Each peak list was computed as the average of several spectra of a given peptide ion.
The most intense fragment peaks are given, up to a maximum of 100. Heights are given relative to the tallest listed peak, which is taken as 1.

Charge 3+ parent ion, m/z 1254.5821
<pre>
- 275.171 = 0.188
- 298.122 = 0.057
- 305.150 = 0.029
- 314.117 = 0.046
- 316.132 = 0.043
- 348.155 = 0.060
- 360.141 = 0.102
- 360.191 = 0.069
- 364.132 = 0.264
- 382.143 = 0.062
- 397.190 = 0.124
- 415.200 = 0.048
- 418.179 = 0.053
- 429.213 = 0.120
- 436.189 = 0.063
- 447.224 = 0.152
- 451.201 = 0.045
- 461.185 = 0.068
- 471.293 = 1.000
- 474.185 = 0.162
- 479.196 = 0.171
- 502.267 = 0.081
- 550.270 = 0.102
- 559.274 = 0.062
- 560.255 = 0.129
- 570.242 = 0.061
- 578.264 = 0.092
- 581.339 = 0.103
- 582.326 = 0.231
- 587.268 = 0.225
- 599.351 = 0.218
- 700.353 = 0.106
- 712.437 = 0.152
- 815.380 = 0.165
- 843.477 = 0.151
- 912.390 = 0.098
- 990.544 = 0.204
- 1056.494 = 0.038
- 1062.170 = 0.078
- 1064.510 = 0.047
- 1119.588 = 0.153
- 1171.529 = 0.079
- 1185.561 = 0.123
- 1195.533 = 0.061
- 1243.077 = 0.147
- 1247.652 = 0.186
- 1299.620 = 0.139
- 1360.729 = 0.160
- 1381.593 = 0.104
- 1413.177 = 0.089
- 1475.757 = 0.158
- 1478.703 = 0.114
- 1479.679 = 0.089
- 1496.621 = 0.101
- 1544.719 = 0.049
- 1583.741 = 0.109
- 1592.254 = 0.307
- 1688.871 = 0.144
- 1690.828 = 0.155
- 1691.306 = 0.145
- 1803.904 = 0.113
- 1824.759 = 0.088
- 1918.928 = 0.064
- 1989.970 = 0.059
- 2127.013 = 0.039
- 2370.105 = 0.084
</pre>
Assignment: YSMPVPMMNIIN[Deamidated]GGEHADN[Deamidated]NVDIQEFMIQPVGAK, likely / YSMPVPMMNIIN[Deamidated]GGEHADNN[Deamidated]VDIQEFMIQPVGAK, unlikely
Same sequence; the site is what is uncertain.
Organism: Escherichia coli
Explained peaks under the best match: y3 (275.17); int SMP-H2O (298.12); int SMP (316.13); int PMM (360.14); b3-H2O (364.13); b3 (382.14); int SMPV (415.20); a4 (451.20); b4-H2O (461.19); y5 (471.29); int PMMN (474.19); b4 (479.20); a5 (550.27); b5-H2O (560.26); b5 (578.26); y6-NH3 (582.33); int PMMNI (587.27); y6 (599.35); int PMMNII (700.35); y7 (712.44); y8 (843.48); y9 (990.54); y10 (1119.59); y22^2+ (1185.56); y23^2+ (1243.08); y11 (1247.65); y24^2+ (1299.62); y12 (1360.73); y26^2+ (1413.18); y13 (1475.76); y27^2+ (1478.70); y29-H2O^2+ (1583.74); y15 (1688.87); y16 (1803.90); y17 (1918.93); y18 (1989.97); y19 (2127.01); y22 (2370.11)

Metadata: Organism of origin: Escherichia coli. The data were collected using HCD fragmentation.